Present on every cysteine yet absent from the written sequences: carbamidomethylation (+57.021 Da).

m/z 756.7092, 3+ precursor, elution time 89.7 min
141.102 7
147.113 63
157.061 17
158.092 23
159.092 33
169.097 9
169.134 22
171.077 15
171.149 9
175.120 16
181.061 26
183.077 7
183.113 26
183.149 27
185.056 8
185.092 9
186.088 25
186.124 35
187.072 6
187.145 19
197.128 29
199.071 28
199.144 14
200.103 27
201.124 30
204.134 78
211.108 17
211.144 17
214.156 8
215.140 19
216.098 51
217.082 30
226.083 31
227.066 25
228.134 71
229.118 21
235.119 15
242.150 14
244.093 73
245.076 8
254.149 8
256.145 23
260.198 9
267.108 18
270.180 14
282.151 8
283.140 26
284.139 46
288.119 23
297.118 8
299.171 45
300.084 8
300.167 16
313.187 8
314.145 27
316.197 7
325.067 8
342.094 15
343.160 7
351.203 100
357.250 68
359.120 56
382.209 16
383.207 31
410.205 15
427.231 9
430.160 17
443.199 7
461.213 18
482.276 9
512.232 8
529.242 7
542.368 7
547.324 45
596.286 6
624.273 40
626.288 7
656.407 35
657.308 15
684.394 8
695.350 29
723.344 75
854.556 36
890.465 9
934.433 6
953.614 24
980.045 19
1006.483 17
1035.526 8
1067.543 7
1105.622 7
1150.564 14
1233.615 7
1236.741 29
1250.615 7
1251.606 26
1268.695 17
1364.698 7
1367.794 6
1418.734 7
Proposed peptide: NEDLNAEDVYSRLTTPVFGK
How sure: high
Chemical formula: C99H154N26O35; Calculated monoisotopic mass: 2267.1070 Da; Bonds covered: 8 of 19
Assignments: 147.113 = y1, 186.124 = y2-H2O, 204.134 = y2, 216.098 = a2, 226.083 = b2-H2O, 227.066 = b2-NH3, 244.093 = b2, 299.171 = internal-LNA, 342.094 = b3-NH3, 343.160 = internal-DLN, 351.203 = y3, 359.120 = b3, 430.160 = internal-NAED, 547.324 = y5, 684.394 = y12(2+), 1268.695 = y11

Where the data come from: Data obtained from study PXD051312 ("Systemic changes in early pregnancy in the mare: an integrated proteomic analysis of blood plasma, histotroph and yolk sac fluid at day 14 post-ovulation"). Species sampled: Equus caballus. The study examines systemic proteome changes in early equine pregnancy by comparing blood plasma from pregnant and non-pregnant Thoroughbred mares at day 14 after ovulation. Plasma results were aligned with proteomes of uterine fluid (histotroph) and conceptus yolk sac fluid from 14-day pregnant mares. The digestion used trypsin. MS/MS fragmentation: HCD.